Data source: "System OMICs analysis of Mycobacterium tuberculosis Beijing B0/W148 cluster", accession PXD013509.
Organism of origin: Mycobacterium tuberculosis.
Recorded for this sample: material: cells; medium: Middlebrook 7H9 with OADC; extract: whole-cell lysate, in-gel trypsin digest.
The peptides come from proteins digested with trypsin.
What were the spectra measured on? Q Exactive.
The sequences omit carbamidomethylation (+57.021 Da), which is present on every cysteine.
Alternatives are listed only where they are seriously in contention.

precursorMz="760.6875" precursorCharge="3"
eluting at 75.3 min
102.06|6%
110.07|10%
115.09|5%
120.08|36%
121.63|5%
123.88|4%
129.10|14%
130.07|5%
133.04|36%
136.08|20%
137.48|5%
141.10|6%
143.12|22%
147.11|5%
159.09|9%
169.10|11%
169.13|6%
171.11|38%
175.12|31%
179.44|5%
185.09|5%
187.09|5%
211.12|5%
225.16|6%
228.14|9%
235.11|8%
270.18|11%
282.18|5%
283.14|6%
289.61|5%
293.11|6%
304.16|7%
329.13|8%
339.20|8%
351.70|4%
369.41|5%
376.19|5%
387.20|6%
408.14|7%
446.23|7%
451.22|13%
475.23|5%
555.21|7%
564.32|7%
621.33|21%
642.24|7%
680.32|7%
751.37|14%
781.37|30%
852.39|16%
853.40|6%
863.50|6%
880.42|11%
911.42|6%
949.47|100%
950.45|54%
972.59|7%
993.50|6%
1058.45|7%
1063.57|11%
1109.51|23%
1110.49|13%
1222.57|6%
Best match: AVVSFYEDFLCPACGIFER
Match probability: 99%
Lower-ranked matches: none
PTMs: only the fixed ones
Elemental formula: C104H150N24O30S2
Calculated mass: 2279.0391 Da
Cleavages seen: 13 of 18
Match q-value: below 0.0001
Annotated peaks: Imm-E (102.06) | Imm-F (120.08) | Imm-C(cam) (133.04) | Imm-Y (136.08) | int PA-CO (141.10) | a(2) (143.12) | int PA (169.10) | b(2) (171.11) | y(1) (175.12) | int SF (235.11) | b(3) (270.18) | y(2) (304.16) | b(4)-H2O (339.20) | int DFL (376.19) | int YED (408.14) | y(3) (451.22) | y(8)++ (475.23) | int FYED (555.21) | y(4) (564.32) | y(5) (621.33) | y(6) (781.37) | y(7) (852.39) | b(8) (911.42) | y(8) (949.47) | y(9) (1109.51) | y(10) (1222.57)
Likely interfering peptide: VAVPPNLAGAAQEALEAYAAAER, charge 3, m/z 761.40; its peaks: y(4) (446.23) | y(7) (751.37) | y(8) (880.42) | y(9) (993.50)